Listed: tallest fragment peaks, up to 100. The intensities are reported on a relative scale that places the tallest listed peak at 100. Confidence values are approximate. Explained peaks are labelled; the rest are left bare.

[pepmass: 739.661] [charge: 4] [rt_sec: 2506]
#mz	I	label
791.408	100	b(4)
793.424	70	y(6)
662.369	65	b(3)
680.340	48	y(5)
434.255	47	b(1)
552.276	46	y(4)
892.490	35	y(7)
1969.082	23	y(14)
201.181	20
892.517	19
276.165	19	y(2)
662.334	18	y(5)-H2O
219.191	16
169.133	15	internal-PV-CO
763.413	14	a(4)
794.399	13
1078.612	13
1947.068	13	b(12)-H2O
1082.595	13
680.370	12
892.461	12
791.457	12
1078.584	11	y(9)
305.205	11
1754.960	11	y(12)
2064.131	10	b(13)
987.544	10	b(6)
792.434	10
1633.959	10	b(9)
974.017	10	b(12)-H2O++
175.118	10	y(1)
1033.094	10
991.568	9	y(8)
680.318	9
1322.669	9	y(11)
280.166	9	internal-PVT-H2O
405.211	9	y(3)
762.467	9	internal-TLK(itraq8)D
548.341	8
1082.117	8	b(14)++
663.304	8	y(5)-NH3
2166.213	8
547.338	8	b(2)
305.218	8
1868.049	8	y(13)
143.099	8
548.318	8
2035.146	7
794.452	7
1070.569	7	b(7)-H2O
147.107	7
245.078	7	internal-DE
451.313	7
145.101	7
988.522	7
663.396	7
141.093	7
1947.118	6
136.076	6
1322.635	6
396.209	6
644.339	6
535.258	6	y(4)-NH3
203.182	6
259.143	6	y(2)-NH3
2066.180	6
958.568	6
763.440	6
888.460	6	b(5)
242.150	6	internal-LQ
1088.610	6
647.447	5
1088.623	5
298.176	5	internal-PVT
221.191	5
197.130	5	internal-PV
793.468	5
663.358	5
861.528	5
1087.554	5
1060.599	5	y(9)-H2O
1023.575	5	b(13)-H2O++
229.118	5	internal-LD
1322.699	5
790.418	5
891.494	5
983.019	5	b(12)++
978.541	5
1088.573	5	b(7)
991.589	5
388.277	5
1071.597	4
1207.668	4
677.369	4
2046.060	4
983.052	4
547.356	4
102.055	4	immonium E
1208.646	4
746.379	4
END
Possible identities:
- (itraq8)-ELDEPVTLK(itraq8)DESVVLQFETR 99%
PTMs: an iTRAQ 8-plex tag on the N-terminus and an iTRAQ 8-plex tag on K9; Elemental formula: C117[13C]14H215N31[15N]2O43; Calculated mass: 2954.6062 Da; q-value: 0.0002; Neutral mass: 2954.615 Da; Order taken from the database: D10-E11

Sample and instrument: Sample organism: Arachis hypogaea. Sample conditions: run type: fraction series; material: shell; extract: high-pH reversed-phase peptide fraction; itraq channels: mixed treatment conditions. For digestion, trypsin was used. Instrument | TripleTOF 5600.